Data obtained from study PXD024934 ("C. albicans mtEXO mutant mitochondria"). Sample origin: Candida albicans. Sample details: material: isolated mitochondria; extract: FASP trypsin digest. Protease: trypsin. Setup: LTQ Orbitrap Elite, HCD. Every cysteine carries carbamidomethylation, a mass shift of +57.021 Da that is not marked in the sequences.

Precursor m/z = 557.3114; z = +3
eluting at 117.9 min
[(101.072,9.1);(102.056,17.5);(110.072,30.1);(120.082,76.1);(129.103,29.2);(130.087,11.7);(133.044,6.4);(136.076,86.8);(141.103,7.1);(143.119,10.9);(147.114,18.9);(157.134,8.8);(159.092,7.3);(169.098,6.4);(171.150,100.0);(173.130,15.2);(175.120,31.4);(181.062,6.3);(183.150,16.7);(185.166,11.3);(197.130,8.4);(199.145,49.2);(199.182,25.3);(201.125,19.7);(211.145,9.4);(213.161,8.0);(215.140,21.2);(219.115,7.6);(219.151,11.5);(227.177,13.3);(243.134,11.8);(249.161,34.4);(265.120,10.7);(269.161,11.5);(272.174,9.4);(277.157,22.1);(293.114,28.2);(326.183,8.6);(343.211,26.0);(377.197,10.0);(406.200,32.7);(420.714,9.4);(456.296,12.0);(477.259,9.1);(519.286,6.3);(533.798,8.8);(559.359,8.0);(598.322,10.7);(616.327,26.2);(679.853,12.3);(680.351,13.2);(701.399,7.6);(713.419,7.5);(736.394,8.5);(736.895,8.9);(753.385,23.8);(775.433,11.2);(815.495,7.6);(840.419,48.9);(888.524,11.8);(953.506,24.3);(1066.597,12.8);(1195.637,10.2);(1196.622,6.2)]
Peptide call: VVLYELLSHCIPAR
Estimated probability: 99%
Precursor mass error: +6.1 ppm
Intensity explained: 76%
Bond coverage: 11 of 13
Source protein: Replication factor C subunit 5 (RFC5, A0A1D8PG80)
Taxon: Candida albicans
Residues the ladder does not order: P12-A13
Fragment annotation: [(171.150, "a2"), (136.076, "Y immonium"), (199.145, "b2"), (840.419, "y7"), (249.161, "internal LY-CO"), (406.200, "internal LYE"), (175.120, "y1"), (110.072, "H immonium"), (293.114, "internal YE"), (616.327, "y5"), (343.211, "y3"), (199.182, "internal LL-CO"), (953.506, "y8"), (753.385, "y6"), (277.157, "internal LY"), (215.140, "internal EL-CO"), (201.125, "internal LS"), (102.056, "E immonium"), (183.150, "internal IP-CO"), (173.130, "internal LS-CO"), (227.177, "internal LL"), (680.351, "y11++ iso1"), (1066.597, "y9"), (679.853, "y11++"), (456.296, "y4"), (243.134, "internal EL"), (185.166, "internal VL-CO"), (265.120, "internal YE-CO"), (598.322, "y10++"), (1195.637, "y10"), (377.197, "y6++"), (420.714, "y7++"), (211.145, "internal IP"), (477.259, "y8++"), (736.895, "y12++ iso1"), (533.798, "y9++"), (326.183, "y3-NH3"), (736.394, "y12++"), (213.161, "internal VL"), (141.103, "internal PA-CO"), (169.098, "internal PA"), (133.044, "C(cam) immonium"), (519.286, "internal LYEL"), (1196.622, "b10-H2O")]